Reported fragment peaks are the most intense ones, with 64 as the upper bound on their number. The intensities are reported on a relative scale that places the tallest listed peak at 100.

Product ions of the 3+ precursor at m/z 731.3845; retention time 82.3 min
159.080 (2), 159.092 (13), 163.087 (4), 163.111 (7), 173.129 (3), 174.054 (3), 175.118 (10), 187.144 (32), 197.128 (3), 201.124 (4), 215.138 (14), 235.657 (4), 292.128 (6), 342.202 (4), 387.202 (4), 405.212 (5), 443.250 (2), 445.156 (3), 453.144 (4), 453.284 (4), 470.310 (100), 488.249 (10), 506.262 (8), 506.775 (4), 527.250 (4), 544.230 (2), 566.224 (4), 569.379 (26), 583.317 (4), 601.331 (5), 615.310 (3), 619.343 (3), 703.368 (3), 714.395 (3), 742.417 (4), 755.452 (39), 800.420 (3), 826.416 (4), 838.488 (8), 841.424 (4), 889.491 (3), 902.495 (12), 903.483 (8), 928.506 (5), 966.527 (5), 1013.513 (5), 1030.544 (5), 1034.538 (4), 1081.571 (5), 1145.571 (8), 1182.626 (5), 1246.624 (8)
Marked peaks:
mz,ion
175.12,y1 +R
470.31,y4 +PVV
235.66,y4^2
569.38,y5 +V
755.45,y6 +W
902.50,y7 +M[+15.9949]
1030.54,y8 +Q
1145.57,y9 +D
1246.62,y10 +T
215.14,b2 +TL
405.21,b3 +W[+3.9949]
506.26,b4 +T
619.34,b5 +I
453.28,y4-17
838.49,y7-64
1013.51,y8-17
1081.57,y9-64
1182.63,y10-64
615.31,y10-17^2
197.13,b2-18
387.20,b3-18
488.25,b4-18
601.33,b5-18
928.51,b8-18
187.14,a2
173.13,int. VT-28
201.12,int. VT
292.13,int. W[+3.9949]T
342.20,int. ILD
443.25,int. TILD
159.09,W immonium
Interpretation: TLW[+3.9949]TILDVTDQM[+15.9949]WVPVVR
Match confidence: highly likely
Formula: C100H158N24O29S
Precursor error: -1.4 ppm
Backbone bonds with an ion: 12 of 17
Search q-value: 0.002
Species: Mus musculus
Observed mass: 2191.132 Da
Order not fixed by the main ion series: T1-L2, L6-V8, P15-V17

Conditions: Sample organism: Mus musculus. The sample: material: tibialis anterior muscle (pooled); extract: diGly (K-ε-GG) ubiquitin remnant peptide enrichment. Protease: trypsin. Data were collected with HCD fragmentation on Orbitrap Fusion Lumos.